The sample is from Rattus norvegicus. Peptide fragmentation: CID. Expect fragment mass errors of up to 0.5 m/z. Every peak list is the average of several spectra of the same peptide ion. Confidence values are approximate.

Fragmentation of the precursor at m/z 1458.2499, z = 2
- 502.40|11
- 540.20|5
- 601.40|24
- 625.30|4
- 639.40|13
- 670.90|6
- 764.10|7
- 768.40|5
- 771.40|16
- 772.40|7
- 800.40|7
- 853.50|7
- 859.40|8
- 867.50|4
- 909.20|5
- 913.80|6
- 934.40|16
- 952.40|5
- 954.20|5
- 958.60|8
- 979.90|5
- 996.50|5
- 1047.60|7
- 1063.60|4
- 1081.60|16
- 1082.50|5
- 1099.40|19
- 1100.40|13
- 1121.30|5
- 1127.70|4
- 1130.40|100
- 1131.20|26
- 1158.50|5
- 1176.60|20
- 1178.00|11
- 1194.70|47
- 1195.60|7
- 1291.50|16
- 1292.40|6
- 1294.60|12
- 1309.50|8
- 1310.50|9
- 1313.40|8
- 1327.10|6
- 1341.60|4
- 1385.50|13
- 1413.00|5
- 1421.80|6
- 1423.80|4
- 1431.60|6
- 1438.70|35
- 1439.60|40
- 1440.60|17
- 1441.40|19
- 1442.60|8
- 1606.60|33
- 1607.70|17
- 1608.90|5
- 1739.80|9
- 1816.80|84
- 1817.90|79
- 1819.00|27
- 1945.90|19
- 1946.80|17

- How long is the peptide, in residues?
  27 amino acid residues.

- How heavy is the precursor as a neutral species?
  2914.485 Da = 2 × (m/z − 1.00728).

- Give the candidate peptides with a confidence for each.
  LDVTVEPSEEPLFPADELYGIVGANLK
Probability: 0.99

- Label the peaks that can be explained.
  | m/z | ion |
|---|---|
| 502.40 | y5 |
| 601.40 | y6 |
| 639.40 | b6-H2O |
| 771.40 | y8 |
| 772.40 | y8 M+1 |
| 909.20 | y17²⁺ |
| 934.40 | y9 |
| 952.40 | b9-H2O |
| 1047.60 | y10 |
| 1081.60 | y20²⁺ or b10-H2O |
| 1099.40 | b10 |
| 1100.40 | b10 M+1 |
| 1130.40 | y21²⁺ |
| 1158.50 | y11-H2O |
| 1176.60 | y11 |
| 1194.70 | y22²⁺ |
| 1291.50 | y12 or b12-H2O |
| 1294.60 | y24²⁺ |
| 1309.50 | b12 |
| 1438.70 | b13-H2O |
| 1606.60 | y15 |
| 1607.70 | y15 M+1 |
| 1739.80 | b16 |
| 1816.80 | y17 |
| 1817.90 | y17 M+1 |
| 1945.90 | y18 |
| 1946.80 | y18 M+1 |